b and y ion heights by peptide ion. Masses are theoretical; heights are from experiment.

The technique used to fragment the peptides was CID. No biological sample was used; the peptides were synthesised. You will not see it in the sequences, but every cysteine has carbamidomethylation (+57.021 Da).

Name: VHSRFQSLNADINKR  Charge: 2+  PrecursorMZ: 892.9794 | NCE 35
303.214 (0.014) "y2" | 324.167 (0.007) "b3" | 417.257 (0.020) "y3" | 478.259 (0.012) "b8++" | 480.268 (0.041) "b4" |
515.786 (0.002) "y9++" | 530.341 (0.656) "y4" | 535.281 (0.004) "b9++" | 570.799 (0.010) "b10++" | 579.815 (0.002) "y10++" |
627.336 (0.031) "b5" | 628.313 (0.051) "b11++" | 645.368 (0.033) "y5" | 653.349 (0.007) "y11++" | 684.855 (0.011) "b12++" |
716.405 (0.030) "y6" | 731.400 (0.024) "y12++" | 741.876 (0.015) "b13++" | 755.395 (0.047) "b6" | 774.916 (0.078) "y13++" |
805.924 (0.020) "b14++" | 830.448 (0.051) "y7" | 842.427 (0.014) "b7" | 843.445 (0.029) "y14++" | 943.532 (0.030) "y8" |
955.511 (0.035) "b8" | 1030.564 (0.067) "y9" | 1069.554 (0.046) "b9" | 1140.591 (0.051) "b10" | 1158.623 (0.089) "y10" |
1255.618 (1.000) "b11" | 1305.691 (0.107) "y11" | 1368.702 (0.044) "b12" | 1461.792 (0.001) "y12" | 1482.745 (0.047) "b13" |
1548.824 (0.001) "y13" | 1610.840 (0.348) "b14"

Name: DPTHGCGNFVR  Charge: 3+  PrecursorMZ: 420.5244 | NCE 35
175.119 (0.293) "y1" | 211.132 (0.149) "y3++" | 213.087 (0.212) "b2" | 226.100 (0.045) "b4++" | 254.611 (0.022) "b5++" |
268.153 (0.126) "y4++" | 274.187 (0.670) "y2" | 296.664 (0.030) "y5++" | 314.135 (0.059) "b3" | 334.626 (0.404) "b6++" |
363.137 (0.483) "b7++" | 376.679 (0.503) "y6++" | 405.190 (0.366) "y7++" | 421.256 (0.038) "y3" | 451.194 (0.095) "b4" |
473.719 (0.220) "y8++" | 493.693 (0.524) "b9++" | 508.215 (0.094) "b5" | 524.243 (1.000) "y9++" | 535.299 (0.307) "y4" |
543.227 (0.127) "b10++" | 572.769 (0.187) "y10++" | 592.320 (0.559) "y5" | 668.246 (0.109) "b6" | 725.267 (0.072) "b7" |
752.351 (0.022) "y6" | 809.372 (0.014) "y7" | 839.310 (0.068) "b8" | 986.378 (0.005) "b9"

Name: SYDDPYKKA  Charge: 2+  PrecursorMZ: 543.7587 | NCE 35
218.150 (0.086) "y2" | 251.103 (0.322) "b2" | 303.684 (0.055) "y5++" | 346.245 (0.067) "y3" | 361.198 (0.036) "y6++" |
366.130 (0.254) "b3" | 418.711 (0.196) "y7++" | 435.187 (0.011) "b7++" | 481.157 (0.458) "b4" | 499.235 (0.133) "b8++" |
500.243 (0.139) "y8++" | 509.308 (0.021) "y4" | 578.209 (0.012) "b5" | 606.361 (1.000) "y5" | 721.388 (0.236) "y6" |
741.273 (0.081) "b6" | 836.415 (0.491) "y7" | 869.368 (0.118) "b7" | 997.463 (0.020) "b8" | 999.478 (0.005) "y8"

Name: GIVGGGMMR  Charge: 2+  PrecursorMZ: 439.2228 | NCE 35
171.113 (0.205) "b2" | 175.119 (0.019) "y1" | 270.181 (0.278) "b3" | 276.125 (0.002) "y5++" | 306.159 (0.027) "y2" |
327.203 (0.149) "b4" | 354.170 (1.000) "y7++" | 384.224 (0.055) "b5" | 410.712 (0.004) "y8++" | 494.221 (0.087) "y4" |
551.243 (0.284) "y5" | 572.286 (0.023) "b7" | 608.264 (0.884) "y6" | 703.327 (0.032) "b8" | 707.333 (0.710) "y7"

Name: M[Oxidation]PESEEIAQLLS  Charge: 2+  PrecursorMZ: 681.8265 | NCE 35
219.134 (0.099) "y2" | 245.095 (0.023) "b2" | 332.218 (0.116) "y3" | 374.138 (0.035) "b3" | 460.277 (0.149) "y4" |
461.170 (0.082) "b4" | 531.314 (0.332) "y5" | 590.213 (0.135) "b5" | 644.398 (0.394) "y6" | 719.255 (0.103) "b6" |
773.440 (0.038) "y7" | 832.339 (0.432) "b7" | 903.376 (0.227) "b8" | 989.515 (0.010) "y9" | 1031.435 (0.959) "b9" |
1118.558 (0.022) "y10" | 1144.519 (1.000) "b10" | 1215.610 (0.002) "y11" | 1257.603 (0.021) "b11"

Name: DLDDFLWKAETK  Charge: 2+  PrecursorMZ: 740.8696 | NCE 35
229.118 (0.071) "b2" | 248.160 (0.335) "y2" | 344.145 (0.080) "b3" | 377.203 (0.087) "y3" | 381.711 (0.019) "y6++" |
438.253 (0.018) "y7++" | 448.240 (0.421) "y4" | 459.172 (0.207) "b4" | 511.787 (0.234) "y8++" | 517.253 (0.014) "b8++" |
569.301 (0.510) "y9++" | 576.335 (0.501) "y5" | 606.241 (0.291) "b5" | 617.293 (0.053) "b10++" | 626.814 (0.609) "y10++" |
667.817 (0.015) "b11++" | 683.356 (0.785) "y11++" | 719.325 (0.381) "b6" | 762.414 (1.000) "y6" | 875.499 (0.666) "y7" |
905.404 (0.231) "b7" | 1022.567 (0.467) "y8" | 1033.499 (0.033) "b8" | 1104.536 (0.171) "b9" | 1137.594 (0.198) "y9" |
1233.579 (0.631) "b10" | 1252.621 (0.229) "y10" | 1334.626 (0.098) "b11" | 1365.705 (0.004) "y11"

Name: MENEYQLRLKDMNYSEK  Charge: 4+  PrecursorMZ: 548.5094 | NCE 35
182.097 (0.001) "y3++" | 261.090 (0.247) "b2" | 276.155 (0.006) "y2" | 363.187 (0.022) "y3" | 375.133 (0.026) "b3" |
376.518 (0.007) "y9+++" | 386.171 (0.011) "y6++" | 428.552 (0.016) "y10+++" | 435.892 (0.042) "b10+++" | 443.684 (0.014) "y7++" |
466.247 (0.036) "y11+++" | 474.234 (0.020) "b11+++" | 504.176 (0.062) "b4" | 508.933 (0.080) "y12+++" | 526.251 (0.050) "y4" |
532.745 (0.030) "b8++" | 555.929 (0.005) "b13+++" | 589.287 (0.006) "b9++" | 606.301 (0.307) "y14+++" | 610.283 (0.016) "b14+++" |
639.294 (0.120) "b15+++" | 640.294 (0.040) "y5" | 642.324 (0.031) "y10++" | 653.335 (0.006) "b10++" | 667.239 (0.020) "b5" |
682.308 (1.000) "b16+++" | 698.866 (0.050) "y11++" | 710.848 (0.018) "b11++" | 762.896 (0.063) "y12++" | 771.334 (0.044) "y6" |
776.368 (0.008) "b12++" | 795.298 (0.005) "b6" | 833.390 (0.003) "b13++" | 844.427 (0.203) "y13++" | 886.361 (0.052) "y7" |
908.949 (0.021) "y14++" | 914.921 (0.028) "b14++" | 958.438 (0.034) "b15++" | 1014.456 (0.006) "y8" | 1030.491 (0.001) "y16++" |
1064.483 (0.002) "b8" | 1127.540 (0.002) "y9" | 1177.567 (0.001) "b9"

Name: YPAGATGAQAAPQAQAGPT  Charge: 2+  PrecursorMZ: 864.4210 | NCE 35
261.123 (0.001) "b2" | 274.140 (0.024) "y3" | 332.160 (0.007) "b3" | 345.177 (0.035) "y4" | 389.182 (0.003) "b4" |
460.219 (0.015) "b5" | 473.235 (0.034) "y5" | 544.273 (0.031) "y6" | 561.267 (0.014) "b6" | 618.288 (0.005) "b7" |
672.331 (0.009) "y7" | 689.325 (0.042) "b8" | 769.384 (0.999) "y8" | 817.384 (0.086) "b9" | 840.421 (0.235) "y9" |
888.421 (0.186) "b10" | 911.458 (0.081) "y10" | 959.458 (1.000) "b11" | 1039.517 (0.061) "y11" | 1056.511 (0.008) "b12" |
1110.554 (0.010) "y12" | 1167.575 (0.031) "y13" | 1184.569 (0.055) "b13" | 1255.607 (0.085) "b14" | 1268.623 (0.034) "y14" |
1339.660 (0.001) "y15" | 1383.665 (0.146) "b15" | 1396.682 (0.023) "y16" | 1454.702 (0.195) "b16" | 1467.719 (0.001) "y17" |
1511.724 (0.169) "b17"

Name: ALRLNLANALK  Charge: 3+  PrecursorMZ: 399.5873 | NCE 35
147.113 (0.025) "y1" | 166.121 (0.001) "y3++" | 171.118 (0.007) "b3++" | 185.128 (0.079) "b2" | 223.142 (0.037) "y4++" |
227.660 (0.010) "b4++" | 258.661 (0.074) "y5++" | 260.197 (0.031) "y2" | 284.682 (0.131) "b5++" | 315.203 (0.122) "y6++" |
331.234 (0.090) "y3" | 341.224 (0.383) "b6++" | 341.230 (0.383) "b3" | 372.224 (0.016) "y7++" | 376.742 (0.279) "b7++" |
428.766 (0.053) "y8++" | 433.764 (0.028) "b8++" | 445.277 (1.000) "y4" | 454.314 (0.045) "b4" | 469.283 (0.036) "b9++" |
506.817 (0.648) "y9++" | 516.314 (0.693) "y5" | 525.825 (0.037) "b10++" | 563.359 (0.122) "y10++" | 568.357 (0.225) "b5" |
629.398 (0.121) "y6" | 681.441 (0.141) "b6" | 743.441 (0.009) "y7" | 752.478 (0.017) "b7" | 856.525 (0.003) "y8" |
866.521 (0.002) "b8" | 937.558 (0.007) "b9"

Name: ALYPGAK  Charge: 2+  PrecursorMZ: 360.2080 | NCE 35
147.113 (0.003) "y1" | 185.128 (0.422) "b2" | 218.150 (0.001) "y2" | 268.147 (0.033) "y5++" | 275.171 (0.005) "y3" |
324.689 (0.022) "y6++" | 348.192 (0.099) "b3" | 372.224 (0.210) "y4" | 445.245 (0.002) "b4" | 502.266 (0.001) "b5" |
535.287 (1.000) "y5" | 573.303 (0.005) "b6" | 648.372 (0.024) "y6"

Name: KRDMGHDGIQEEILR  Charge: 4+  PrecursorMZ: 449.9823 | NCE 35
134.082 (0.001) "b3+++" | 143.105 (0.004) "b2++" | 144.605 (0.001) "y2++" | 175.119 (0.125) "y1" | 200.619 (0.018) "b3++" |
201.147 (0.041) "y3++" | 242.455 (0.021) "b6+++" | 265.668 (0.019) "y4++" | 266.139 (0.019) "b4++" | 285.203 (0.007) "b2" |
288.203 (0.317) "y2" | 294.650 (0.021) "b5++" | 299.805 (0.019) "b8+++" | 330.190 (0.034) "y5++" | 337.499 (0.106) "b9+++" |
363.179 (0.250) "b6++" | 380.186 (1.000) "b10+++" | 394.219 (0.101) "y6++" | 400.230 (0.037) "b3" | 401.287 (0.494) "y3" |
420.693 (0.057) "b7++" | 423.200 (0.677) "b11+++" | 449.203 (0.002) "b8++" | 450.761 (0.001) "y7++" | 466.214 (0.264) "b12+++" |
466.566 (0.561) "y12+++" | 479.272 (0.022) "y8++" | 505.745 (0.721) "b9++" | 530.330 (0.324) "y4" | 531.271 (0.122) "b4" |
541.603 (0.052) "b14+++" | 556.942 (0.015) "y14+++" | 569.775 (0.464) "b10++" | 588.292 (0.028) "b5" | 605.315 (0.037) "y10++" |
634.296 (0.189) "b11++" | 659.372 (0.421) "y5" | 698.817 (0.161) "b12++" | 699.346 (0.194) "y12++" | 725.351 (0.012) "b6" |
755.359 (0.022) "b13++" | 787.431 (0.022) "y6" | 840.378 (0.003) "b7" | 897.400 (0.001) "b8" | 900.515 (0.001) "y7" |
957.536 (0.001) "y8" | 1010.484 (0.001) "b9"

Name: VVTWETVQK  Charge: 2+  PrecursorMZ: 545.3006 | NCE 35
199.144 (0.170) "b2" | 275.171 (0.023) "y2" | 300.192 (0.070) "b3" | 374.240 (0.034) "y3" | 395.708 (0.002) "y6++" |
446.232 (0.419) "y7++" | 475.287 (0.094) "y4" | 486.271 (0.037) "b4" | 495.766 (0.014) "y8++" | 604.330 (0.143) "y5" |
615.314 (0.055) "b5" | 716.361 (0.022) "b6" | 790.409 (0.203) "y6" | 815.430 (0.029) "b7" | 891.457 (1.000) "y7" |
943.488 (0.063) "b8" | 990.525 (0.013) "y8"